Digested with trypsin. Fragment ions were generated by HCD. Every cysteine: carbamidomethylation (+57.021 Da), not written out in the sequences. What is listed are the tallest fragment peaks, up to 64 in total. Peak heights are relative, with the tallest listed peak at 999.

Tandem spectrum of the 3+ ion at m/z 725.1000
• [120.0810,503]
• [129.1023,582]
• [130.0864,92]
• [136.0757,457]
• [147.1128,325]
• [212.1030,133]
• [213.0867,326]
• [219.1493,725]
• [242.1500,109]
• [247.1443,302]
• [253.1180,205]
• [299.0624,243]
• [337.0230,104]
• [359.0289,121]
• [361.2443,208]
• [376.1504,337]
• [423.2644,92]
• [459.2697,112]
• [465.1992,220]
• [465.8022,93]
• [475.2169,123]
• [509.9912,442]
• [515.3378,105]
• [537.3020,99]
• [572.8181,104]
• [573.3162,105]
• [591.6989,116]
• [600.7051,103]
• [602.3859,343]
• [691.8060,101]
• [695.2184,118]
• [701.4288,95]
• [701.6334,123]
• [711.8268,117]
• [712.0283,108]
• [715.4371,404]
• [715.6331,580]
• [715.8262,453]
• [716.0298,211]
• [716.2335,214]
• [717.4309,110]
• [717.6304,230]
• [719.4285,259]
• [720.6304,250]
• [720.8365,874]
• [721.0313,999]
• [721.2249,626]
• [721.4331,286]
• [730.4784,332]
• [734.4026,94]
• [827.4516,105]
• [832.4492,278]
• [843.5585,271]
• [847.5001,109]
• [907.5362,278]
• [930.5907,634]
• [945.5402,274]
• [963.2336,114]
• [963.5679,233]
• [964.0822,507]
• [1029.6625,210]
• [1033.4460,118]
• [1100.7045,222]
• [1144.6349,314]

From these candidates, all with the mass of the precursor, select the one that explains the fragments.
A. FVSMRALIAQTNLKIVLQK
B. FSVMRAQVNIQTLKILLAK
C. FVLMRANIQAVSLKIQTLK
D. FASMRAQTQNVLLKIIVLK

The answer is FVLMRANIQAVSLKIQTLK, option C. In terms of matched b and y ions, the counts are 3 for A, 1 for B, 18 for C and 1 for D.

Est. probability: 99%
Explained peaks:
120.0810	imm. F
129.1023	y1-H2O
130.0864	y1-NH3
147.1128	y1
219.1493	a2
247.1443	b2
361.2443	y3
465.8022	y8 2+
515.3378	y9 2+
537.3020	b9 2+
572.8181	b10 2+
573.3162	b10 2+ isotope
602.3859	y5
719.4285	parent-NH3 3+
730.4784	y6
832.4492	b7
843.5585	y7
907.5362	y16 2+
930.5907	y8
945.5402	b8
964.0822	y17 2+
1029.6625	y9
1100.7045	y10
1144.6349	b10